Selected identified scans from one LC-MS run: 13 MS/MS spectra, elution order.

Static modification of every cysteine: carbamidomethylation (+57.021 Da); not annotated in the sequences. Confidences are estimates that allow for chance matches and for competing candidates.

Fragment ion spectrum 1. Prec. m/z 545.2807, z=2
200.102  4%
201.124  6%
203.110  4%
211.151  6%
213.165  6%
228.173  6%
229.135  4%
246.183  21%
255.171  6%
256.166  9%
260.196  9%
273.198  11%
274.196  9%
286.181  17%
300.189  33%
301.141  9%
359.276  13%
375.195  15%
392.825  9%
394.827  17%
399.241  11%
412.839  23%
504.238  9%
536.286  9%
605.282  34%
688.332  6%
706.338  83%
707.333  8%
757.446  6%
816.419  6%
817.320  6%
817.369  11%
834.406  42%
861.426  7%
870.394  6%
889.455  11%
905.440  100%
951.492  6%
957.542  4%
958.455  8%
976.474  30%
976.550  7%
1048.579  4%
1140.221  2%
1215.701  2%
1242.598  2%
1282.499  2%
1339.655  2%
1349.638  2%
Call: LAAQTTEAER
Estimated probability: 99%
Observed mass: 1088.547 Da; Order not fixed by the main ion series: A8-R10
Fragment matches: [(375.195, "y3"), (504.238, "y4"), (605.282, "y5"), (706.338, "y6"), (834.406, "y7"), (905.440, "y8"), (976.474, "y9"), (256.166, "b3"), (688.332, "y6-18"), (817.369, "y7-17"), (958.455, "y9-18"), (228.173, "a3"), (536.286, "parent-18(2+)"), (200.102, "int(AQ)")]

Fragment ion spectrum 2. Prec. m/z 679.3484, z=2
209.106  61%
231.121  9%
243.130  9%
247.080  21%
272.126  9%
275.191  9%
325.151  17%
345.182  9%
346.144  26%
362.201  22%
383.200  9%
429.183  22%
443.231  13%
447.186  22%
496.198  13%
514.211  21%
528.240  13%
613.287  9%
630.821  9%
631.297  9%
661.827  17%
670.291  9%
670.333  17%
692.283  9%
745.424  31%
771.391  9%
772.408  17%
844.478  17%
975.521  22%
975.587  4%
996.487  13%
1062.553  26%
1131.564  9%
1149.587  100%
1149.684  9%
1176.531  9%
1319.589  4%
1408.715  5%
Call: AHSSMVGVNLSQK
Estimated probability: 99%
Observed mass: 1356.682 Da; Order not fixed by the main ion series: A1-H2, V8-L10, S11-K13
Fragment matches: [(362.201, "y3"), (745.424, "y7"), (844.478, "y8"), (975.521, "y9"), (1062.553, "y10"), (1149.587, "y11"), (209.106, "b2"), (514.211, "b5"), (613.287, "b6"), (670.291, "b7"), (996.487, "b10"), (345.182, "y3-17"), (1131.564, "y11-18"), (496.198, "b5-18"), (670.333, "parent-18(2+)")]

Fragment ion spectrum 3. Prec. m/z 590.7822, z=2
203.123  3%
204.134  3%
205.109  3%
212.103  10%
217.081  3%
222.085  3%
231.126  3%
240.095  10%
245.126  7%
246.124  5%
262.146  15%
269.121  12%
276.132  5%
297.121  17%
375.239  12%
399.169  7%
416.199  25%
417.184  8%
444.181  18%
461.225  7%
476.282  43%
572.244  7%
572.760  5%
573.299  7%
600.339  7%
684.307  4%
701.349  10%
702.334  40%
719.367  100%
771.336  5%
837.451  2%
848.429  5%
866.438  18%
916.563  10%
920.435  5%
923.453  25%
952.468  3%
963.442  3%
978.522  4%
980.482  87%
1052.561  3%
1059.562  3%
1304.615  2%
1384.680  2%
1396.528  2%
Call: EAGGFQDTISR
Estimated probability: 99%
Observed mass: 1179.550 Da; Order not fixed by the main ion series: E1-A2, Q6-D7, S10-R11
Fragment matches: [(262.146, "y2"), (375.239, "y3"), (476.282, "y4"), (719.367, "y6"), (866.438, "y7"), (923.453, "y8"), (980.482, "y9"), (245.126, "y2-17"), (573.299, "y5-18"), (701.349, "y6-18"), (702.334, "y6-17"), (848.429, "y7-18"), (963.442, "y9-17"), (240.095, "b3-18"), (297.121, "b4-18"), (444.181, "b5-18"), (572.244, "b6-18"), (217.081, "int(DT)"), (276.132, "int(FQ)")]

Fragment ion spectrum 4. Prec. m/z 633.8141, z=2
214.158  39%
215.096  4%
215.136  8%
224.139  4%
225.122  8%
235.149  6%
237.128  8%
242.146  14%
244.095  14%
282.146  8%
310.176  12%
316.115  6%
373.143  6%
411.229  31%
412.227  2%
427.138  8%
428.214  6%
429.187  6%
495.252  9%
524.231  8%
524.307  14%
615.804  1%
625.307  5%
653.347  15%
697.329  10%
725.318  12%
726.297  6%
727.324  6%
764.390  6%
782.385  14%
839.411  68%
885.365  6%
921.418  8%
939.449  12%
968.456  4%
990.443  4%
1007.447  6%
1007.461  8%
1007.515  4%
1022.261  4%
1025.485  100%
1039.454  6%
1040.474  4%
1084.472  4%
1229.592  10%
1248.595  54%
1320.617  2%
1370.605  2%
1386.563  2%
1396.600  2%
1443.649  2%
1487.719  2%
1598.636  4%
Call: QIGEGEEITYK
Estimated probability: 99%
Observed mass: 1265.614 Da; Order not fixed by the main ion series: Q1-I2, Y10-K11
Fragment matches: [(310.176, "y2"), (411.229, "y3"), (524.307, "y4"), (653.347, "y5"), (782.385, "y6"), (839.411, "y7"), (968.456, "y8"), (1025.485, "y9"), (242.146, "b2"), (428.214, "b4"), (764.390, "y6-18"), (1007.461, "y9-18"), (224.139, "b2-18"), (225.122, "b2-17"), (282.146, "b3-17"), (725.318, "b7-18"), (726.297, "b7-17"), (939.449, "b9-18"), (214.158, "a2"), (625.307, "parent-17(2+)"), (316.115, "int(EGE)")]

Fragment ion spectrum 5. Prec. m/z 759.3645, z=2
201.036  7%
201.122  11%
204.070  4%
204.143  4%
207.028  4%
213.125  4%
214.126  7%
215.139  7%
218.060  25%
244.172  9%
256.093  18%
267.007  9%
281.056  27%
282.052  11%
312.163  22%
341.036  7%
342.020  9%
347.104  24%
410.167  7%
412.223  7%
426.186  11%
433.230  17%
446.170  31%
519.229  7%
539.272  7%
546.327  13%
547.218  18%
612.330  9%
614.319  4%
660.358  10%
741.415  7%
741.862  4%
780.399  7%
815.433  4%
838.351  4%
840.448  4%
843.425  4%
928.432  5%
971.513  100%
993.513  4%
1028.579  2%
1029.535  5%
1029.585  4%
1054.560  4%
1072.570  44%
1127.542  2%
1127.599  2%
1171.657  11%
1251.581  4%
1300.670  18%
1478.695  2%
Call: GCEVTPDVNISAQK
Estimated probability: 90%
Observed mass: 1516.714 Da; Order not fixed by the main ion series: G1-C2, P6-V8, I10-K14
Fragment matches: [(546.327, "y5"), (660.358, "y6"), (971.513, "y9"), (1072.570, "y10"), (1300.670, "y12"), (218.060, "b2"), (347.104, "b3"), (446.170, "b4"), (547.218, "b5"), (741.415, "y7-18"), (1054.560, "y10-18"), (201.122, "int(VT)")]

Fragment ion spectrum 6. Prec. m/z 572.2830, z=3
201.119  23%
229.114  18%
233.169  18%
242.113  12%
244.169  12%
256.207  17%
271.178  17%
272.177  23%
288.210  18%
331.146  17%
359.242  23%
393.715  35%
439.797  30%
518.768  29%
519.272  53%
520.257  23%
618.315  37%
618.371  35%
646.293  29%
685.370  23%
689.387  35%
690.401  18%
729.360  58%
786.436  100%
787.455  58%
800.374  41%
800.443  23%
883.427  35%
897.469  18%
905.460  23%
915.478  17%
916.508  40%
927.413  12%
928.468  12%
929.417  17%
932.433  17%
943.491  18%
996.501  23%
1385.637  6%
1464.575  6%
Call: AGEKEDVAEPAVCALR
Estimated probability: 90%
Observed mass: 1713.827 Da; Order not fixed by the main ion series: A1-E3, K4-A8, A11-V12, A14-R16
Fragment matches: [(359.242, "y3"), (519.272, "y4"), (689.387, "y6"), (786.436, "y7"), (393.715, "y7(2+)"), (915.478, "y8"), (729.360, "y13(2+)"), (800.374, "b8"), (929.417, "b9"), (271.178, "y2-17"), (897.469, "y8-18"), (331.146, "int(AVC)")]

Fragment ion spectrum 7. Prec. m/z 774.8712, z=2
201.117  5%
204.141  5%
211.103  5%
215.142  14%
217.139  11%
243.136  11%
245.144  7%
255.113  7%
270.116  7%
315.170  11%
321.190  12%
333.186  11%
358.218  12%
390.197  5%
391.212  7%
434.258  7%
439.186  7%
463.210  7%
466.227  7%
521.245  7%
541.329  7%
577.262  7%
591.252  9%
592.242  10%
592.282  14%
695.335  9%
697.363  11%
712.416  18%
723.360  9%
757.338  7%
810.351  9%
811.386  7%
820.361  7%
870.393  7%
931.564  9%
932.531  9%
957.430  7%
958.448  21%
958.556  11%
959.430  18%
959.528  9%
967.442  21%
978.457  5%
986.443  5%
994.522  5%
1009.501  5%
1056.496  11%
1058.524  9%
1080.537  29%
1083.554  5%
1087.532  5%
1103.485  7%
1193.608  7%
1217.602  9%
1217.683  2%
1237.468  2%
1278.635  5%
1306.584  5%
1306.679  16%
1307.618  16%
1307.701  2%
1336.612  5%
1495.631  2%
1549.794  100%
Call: LESYVFSCELSSK
Estimated probability: 90%
Observed mass: 1547.728 Da; Order not fixed by the main ion series: L1-E2, S3-Y4, S7-C8, L10-K13
Fragment matches: [(434.258, "y4"), (810.351, "y7"), (957.430, "y8"), (1056.496, "y9"), (1306.584, "y11"), (243.136, "b2"), (592.282, "b5"), (986.443, "b8"), (215.142, "a2")]

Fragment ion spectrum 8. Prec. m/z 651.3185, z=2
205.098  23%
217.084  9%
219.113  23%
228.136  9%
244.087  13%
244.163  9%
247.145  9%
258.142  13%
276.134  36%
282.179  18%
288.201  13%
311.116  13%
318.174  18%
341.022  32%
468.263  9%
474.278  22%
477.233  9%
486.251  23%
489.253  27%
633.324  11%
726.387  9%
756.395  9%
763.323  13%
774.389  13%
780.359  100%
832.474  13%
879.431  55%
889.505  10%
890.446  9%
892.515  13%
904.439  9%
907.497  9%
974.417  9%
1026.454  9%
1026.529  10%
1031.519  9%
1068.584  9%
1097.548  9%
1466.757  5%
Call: GFAFVQYANER
Estimated probability: 90%
Observed mass: 1300.622 Da; Order not fixed by the main ion series: G1-F2, Q6-R11
Fragment matches: [(780.359, "y6"), (879.431, "y7"), (1097.548, "y9"), (205.098, "b2"), (276.134, "b3"), (763.323, "y6-17")]

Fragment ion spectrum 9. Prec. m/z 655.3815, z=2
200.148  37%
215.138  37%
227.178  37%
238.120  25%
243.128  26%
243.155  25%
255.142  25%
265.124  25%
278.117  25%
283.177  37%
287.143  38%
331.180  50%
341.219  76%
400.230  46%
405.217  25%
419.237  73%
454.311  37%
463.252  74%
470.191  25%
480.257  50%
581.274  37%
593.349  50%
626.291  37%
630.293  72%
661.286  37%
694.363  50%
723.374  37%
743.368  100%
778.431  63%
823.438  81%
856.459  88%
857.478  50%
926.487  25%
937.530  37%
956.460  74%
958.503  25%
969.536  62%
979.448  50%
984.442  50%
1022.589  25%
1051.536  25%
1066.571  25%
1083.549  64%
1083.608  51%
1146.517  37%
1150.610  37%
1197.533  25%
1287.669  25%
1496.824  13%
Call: LLNLLLDDQPR
Estimated probability: 99%
Observed mass: 1308.748 Da; Order not fixed by the main ion series: Q9-R11
Fragment matches: [(400.230, "y3"), (630.293, "y5"), (743.368, "y6"), (856.459, "y7"), (969.536, "y8"), (227.178, "b2"), (341.219, "b3"), (454.311, "b4"), (255.142, "y2-17"), (1066.571, "y9-17")]

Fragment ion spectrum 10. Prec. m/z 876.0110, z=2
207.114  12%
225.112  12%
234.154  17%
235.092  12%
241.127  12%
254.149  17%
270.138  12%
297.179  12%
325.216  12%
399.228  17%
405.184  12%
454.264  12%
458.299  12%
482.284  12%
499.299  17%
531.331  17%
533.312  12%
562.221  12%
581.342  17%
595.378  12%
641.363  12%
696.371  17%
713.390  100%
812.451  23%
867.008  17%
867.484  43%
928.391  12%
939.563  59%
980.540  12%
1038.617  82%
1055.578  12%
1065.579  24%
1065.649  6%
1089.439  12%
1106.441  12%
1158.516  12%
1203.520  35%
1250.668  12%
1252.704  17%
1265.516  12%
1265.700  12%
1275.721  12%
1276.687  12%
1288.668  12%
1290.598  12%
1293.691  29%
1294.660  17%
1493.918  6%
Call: RTGAIVDVPVGVELLGR
Estimated probability: 90%
Observed mass: 1750.007 Da; Order not fixed by the main ion series: R1-I5, V6-D7, P9-G11, V12-E13, L14-R17
Fragment matches: [(458.299, "y4"), (939.563, "y9"), (1038.617, "y10"), (1252.704, "y12"), (499.299, "b5"), (713.390, "b7"), (812.451, "b8"), (1065.579, "b11"), (533.312, "b11(2+)"), (1293.691, "b13"), (241.127, "b2-17"), (581.342, "b6-17"), (696.371, "b7-17"), (1275.721, "b13-18"), (1276.687, "b13-17"), (867.008, "parent-18(2+)"), (867.484, "parent-17(2+)"), (254.149, "int(PVG)")]

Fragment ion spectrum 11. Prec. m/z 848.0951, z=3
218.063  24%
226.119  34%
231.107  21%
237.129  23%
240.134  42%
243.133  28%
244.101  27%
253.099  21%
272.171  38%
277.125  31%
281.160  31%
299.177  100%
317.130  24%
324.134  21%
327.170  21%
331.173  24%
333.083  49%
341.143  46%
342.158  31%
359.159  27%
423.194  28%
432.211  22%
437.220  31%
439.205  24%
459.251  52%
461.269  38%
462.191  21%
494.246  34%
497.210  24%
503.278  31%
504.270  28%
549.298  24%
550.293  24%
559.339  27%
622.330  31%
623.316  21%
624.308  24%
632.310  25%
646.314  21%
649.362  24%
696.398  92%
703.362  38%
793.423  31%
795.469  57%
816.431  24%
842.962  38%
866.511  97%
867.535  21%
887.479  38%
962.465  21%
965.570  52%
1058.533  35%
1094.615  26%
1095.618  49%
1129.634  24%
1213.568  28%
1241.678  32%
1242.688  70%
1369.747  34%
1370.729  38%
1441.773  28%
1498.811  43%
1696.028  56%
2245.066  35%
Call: NAIEDGCVVSGAGAFEVAVHDALIK
Estimated probability: 90%
Observed mass: 2541.263 Da; Order not fixed by the main ion series: N1-I3, E4-A12, G13-A14, D21-K25
Fragment matches: [(559.339, "y5"), (696.398, "y6"), (795.469, "y7"), (866.511, "y8"), (965.570, "y9"), (1094.615, "y10"), (1241.678, "y11"), (1369.747, "y13"), (299.177, "b3"), (281.160, "b3-18"), (333.083, "int(DGC)"), (423.194, "int(AVHD)")]

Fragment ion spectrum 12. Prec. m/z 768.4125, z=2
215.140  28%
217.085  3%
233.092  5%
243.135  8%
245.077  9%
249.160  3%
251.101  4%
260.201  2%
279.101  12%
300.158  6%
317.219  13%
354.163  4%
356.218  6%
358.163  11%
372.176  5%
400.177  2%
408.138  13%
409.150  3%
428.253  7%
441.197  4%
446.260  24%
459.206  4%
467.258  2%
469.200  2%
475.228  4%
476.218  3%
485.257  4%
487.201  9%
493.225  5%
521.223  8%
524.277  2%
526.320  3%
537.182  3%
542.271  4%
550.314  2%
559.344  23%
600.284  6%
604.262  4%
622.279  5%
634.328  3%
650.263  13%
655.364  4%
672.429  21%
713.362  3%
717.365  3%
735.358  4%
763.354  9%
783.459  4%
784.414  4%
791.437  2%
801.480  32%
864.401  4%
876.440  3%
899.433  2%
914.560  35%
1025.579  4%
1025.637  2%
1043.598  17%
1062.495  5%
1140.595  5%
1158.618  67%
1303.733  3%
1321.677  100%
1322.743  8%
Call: TLYDELEIIEGLK
Estimated probability: 99%
Observed mass: 1534.810 Da; Order not fixed by the main ion series: T1-L2, L12-K13
Fragment matches: [(260.201, "y2"), (317.219, "y3"), (446.260, "y4"), (559.344, "y5"), (672.429, "y6"), (801.480, "y7"), (914.560, "y8"), (1043.598, "y9"), (1158.618, "y10"), (1321.677, "y11"), (215.140, "b2"), (493.225, "b4"), (622.279, "b5"), (735.358, "b6"), (864.401, "b7"), (428.253, "y4-18"), (783.459, "y7-18"), (1025.579, "y9-18"), (1140.595, "y10-18"), (604.262, "b5-18"), (217.085, "int(DE-28)"), (243.135, "int(EL)"), (245.077, "int(DE)"), (300.158, "int(IEG)"), (356.218, "int(LEI)"), (358.163, "int(DEL)"), (372.176, "int(ELE)"), (487.201, "int(DELE)"), (521.223, "int(LYDE)")]

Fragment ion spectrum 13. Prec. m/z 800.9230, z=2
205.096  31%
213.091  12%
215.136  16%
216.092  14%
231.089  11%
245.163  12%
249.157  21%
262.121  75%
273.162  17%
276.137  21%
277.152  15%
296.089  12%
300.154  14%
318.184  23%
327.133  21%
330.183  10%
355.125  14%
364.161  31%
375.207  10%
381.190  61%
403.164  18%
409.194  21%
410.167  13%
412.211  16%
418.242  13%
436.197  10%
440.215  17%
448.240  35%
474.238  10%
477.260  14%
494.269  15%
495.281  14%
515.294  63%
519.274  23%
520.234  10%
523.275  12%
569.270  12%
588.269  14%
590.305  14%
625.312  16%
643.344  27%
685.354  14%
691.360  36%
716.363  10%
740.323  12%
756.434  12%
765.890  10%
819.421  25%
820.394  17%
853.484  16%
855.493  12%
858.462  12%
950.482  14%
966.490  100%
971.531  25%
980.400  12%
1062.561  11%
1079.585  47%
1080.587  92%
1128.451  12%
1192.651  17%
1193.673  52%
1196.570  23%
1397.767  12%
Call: GFGFILFQTAASVDK
Estimated probability: 99%
Observed mass: 1599.831 Da; Order not fixed by the main ion series: G1-F2, S12-K15
Fragment matches: [(448.240, "y4"), (519.274, "y5"), (590.305, "y6"), (691.360, "y7"), (819.421, "y8"), (966.490, "y9"), (1079.585, "y10"), (1192.651, "y11"), (205.096, "b2"), (262.121, "b3"), (409.194, "b4"), (1062.561, "y10-17"), (381.190, "a4")]

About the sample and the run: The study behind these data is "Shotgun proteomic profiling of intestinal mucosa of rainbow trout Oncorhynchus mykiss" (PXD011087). The biological material was derived from Oncorhynchus mykiss. Rainbow trout were bath-exposed to Yersinia ruckeri biotype 1 (CSF007-82) or biotype 2 (A7959-11), or mock-exposed to sterile broth, and the posterior intestinal mucosa was sampled to profile proteome changes. Pools of three fish form three biological replicates per group; these runs are the information-dependent acquisition runs at 3 days post exposure. Sample details: material: posterior intestinal mucosa; treatment: mock exposure (sterile tryptic soya broth); time: 3 days post exposure; extract: FASP tryptic digest. Protease: trypsin. Tandem mass spectra were obtained on TripleTOF 5600.